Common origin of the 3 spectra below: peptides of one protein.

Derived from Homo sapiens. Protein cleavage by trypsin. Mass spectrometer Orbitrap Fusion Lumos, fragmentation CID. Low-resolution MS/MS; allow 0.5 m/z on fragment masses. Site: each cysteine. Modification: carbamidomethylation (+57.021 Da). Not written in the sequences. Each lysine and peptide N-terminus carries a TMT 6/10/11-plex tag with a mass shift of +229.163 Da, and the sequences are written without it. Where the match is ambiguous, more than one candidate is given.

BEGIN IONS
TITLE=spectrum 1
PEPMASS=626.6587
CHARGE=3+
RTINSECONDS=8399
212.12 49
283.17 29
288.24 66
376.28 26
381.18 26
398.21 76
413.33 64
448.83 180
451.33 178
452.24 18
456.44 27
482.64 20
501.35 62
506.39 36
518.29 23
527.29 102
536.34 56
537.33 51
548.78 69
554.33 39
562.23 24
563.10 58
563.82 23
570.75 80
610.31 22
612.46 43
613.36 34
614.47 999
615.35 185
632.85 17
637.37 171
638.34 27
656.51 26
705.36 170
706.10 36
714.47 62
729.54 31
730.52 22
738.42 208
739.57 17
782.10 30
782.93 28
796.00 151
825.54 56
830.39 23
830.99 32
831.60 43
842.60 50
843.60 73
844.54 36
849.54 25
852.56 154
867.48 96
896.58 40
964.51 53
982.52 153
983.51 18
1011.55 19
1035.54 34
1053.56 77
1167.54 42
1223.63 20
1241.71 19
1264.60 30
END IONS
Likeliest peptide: GDVLPNADETWYLR [secure]
Marked peaks:
y2 288.24
y3 451.33
y4 637.37
y5 738.42
y6 867.48
y7 982.52
y8 1053.56
y8++ 527.29
y9 1167.54
y10 1264.60
b3 501.35
b4 614.47
b6 825.54
b7 896.58
b7++ 448.83
b8 1011.55
b8++ 506.39
b9++ 570.75
b10 1241.71
b11++ 714.47
b12++ 796.00
b13++ 852.56
y6-H2O 849.54
y7-H2O 964.51
y8-H2O 1035.54
b10-H2O++ 612.46
b11-H2O++ 705.36
b13-H2O++ 843.60
y3 isotope 452.24
b4 isotope 615.35
y4 isotope 638.34
y5 isotope 739.57
y7 isotope 983.51

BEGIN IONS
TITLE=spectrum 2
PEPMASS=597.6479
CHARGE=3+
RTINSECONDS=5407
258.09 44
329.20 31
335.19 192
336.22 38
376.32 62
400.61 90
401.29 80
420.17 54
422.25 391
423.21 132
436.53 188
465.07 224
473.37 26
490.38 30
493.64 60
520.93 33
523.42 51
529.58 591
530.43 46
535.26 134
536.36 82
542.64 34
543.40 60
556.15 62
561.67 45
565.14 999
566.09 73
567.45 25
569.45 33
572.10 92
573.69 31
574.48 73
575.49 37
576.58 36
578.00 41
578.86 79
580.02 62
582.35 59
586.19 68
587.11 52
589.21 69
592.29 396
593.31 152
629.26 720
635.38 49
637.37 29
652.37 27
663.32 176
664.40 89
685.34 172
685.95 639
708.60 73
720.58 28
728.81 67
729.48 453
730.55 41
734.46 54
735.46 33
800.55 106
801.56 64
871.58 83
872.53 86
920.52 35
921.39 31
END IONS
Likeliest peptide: ATLDVAAGEAAGLSCR [secure]
Marked peaks:
y2 335.19
y3 422.25
y4 535.26
y5 592.29
y6 663.32
y7 734.46
y9 920.52
b5 729.48
b6 800.55
b7 871.58
b7++ 436.53
b8++ 465.07
b9++ 529.58
b10++ 565.14
b12++ 629.26
b13++ 685.34
y3 isotope 423.21
y5 isotope 593.31
y6 isotope 664.40
b5 isotope 730.55
y7 isotope 735.46
b6 isotope 801.56

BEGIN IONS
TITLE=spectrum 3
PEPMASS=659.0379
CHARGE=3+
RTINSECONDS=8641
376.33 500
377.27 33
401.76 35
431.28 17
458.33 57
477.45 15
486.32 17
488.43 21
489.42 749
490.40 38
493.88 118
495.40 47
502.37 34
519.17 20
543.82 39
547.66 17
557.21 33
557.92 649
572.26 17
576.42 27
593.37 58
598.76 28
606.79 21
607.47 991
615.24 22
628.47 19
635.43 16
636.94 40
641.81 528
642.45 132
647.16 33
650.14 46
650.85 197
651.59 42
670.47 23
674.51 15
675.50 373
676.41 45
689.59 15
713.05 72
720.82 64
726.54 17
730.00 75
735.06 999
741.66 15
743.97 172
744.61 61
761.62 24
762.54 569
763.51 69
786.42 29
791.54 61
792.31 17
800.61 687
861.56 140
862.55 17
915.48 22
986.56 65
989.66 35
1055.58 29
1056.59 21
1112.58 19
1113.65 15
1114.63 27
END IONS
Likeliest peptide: HQFCLAQVSWIK [secure]
Marked peaks:
y1 376.33
y2 489.42
y3 675.50
y4 762.54
y5 861.56
y6 989.66
b3 642.45
b4++ 401.76
b5 915.48
b5++ 458.33
b6 986.56
b6++ 493.88
b7 1114.63
b7++ 557.92
b8++ 607.47
b9++ 650.85
b10++ 743.97
b11++ 800.61
b9-H2O++ 641.81
b10-H2O++ 735.06
y1 isotope 377.27
y2 isotope 490.40
y3 isotope 676.41
y4 isotope 763.51
y5 isotope 862.55

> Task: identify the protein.
T-cell surface glycoprotein CD1e, membrane-associated (CD1E, P15812).

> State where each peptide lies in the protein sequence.
GDVLPNADETWYLR (257-270), ATLDVAAGEAAGLSCR (271-286), HQFCLAQVSWIK (362-373).

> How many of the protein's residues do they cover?
A total of 42 of 388 residues (11%).